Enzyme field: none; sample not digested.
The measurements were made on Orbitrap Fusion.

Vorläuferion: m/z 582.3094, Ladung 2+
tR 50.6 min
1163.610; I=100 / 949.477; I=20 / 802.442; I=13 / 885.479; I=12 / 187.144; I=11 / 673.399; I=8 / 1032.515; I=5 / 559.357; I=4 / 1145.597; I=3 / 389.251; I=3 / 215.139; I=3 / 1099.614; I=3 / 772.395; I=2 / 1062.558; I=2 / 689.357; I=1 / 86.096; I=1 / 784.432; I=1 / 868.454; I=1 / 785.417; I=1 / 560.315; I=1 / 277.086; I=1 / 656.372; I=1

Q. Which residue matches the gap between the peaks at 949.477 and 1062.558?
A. The residue mass of leucine or isoleucine (L/I) is 113.084, which matches the gap of 113.081.

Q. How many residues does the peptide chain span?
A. A total of 10 residues.

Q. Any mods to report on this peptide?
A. Yes, the following: oxidation on M3.

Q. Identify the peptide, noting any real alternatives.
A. TLM[+15.9949]ENGITRL [0.99]

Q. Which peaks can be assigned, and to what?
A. 1163.610 -> precursor, 949.477 -> y8, 802.442 -> y7, 885.479 -> y8-CH4SO, 187.144 -> a2, 673.399 -> y6, 1032.515 -> b9, 559.357 -> y5, 389.251 -> y3, 215.139 -> b2, 1062.558 -> y9, 86.096 -> imm(L/I), 784.432 -> y7-H2O, 785.417 -> y7-NH3, 656.372 -> y6-NH3

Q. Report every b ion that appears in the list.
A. b2 and b9.

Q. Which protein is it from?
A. Phosphoinositide 3-kinase regulatory subunit 4 (PIK3R4, Q99570), residues 555 to 564.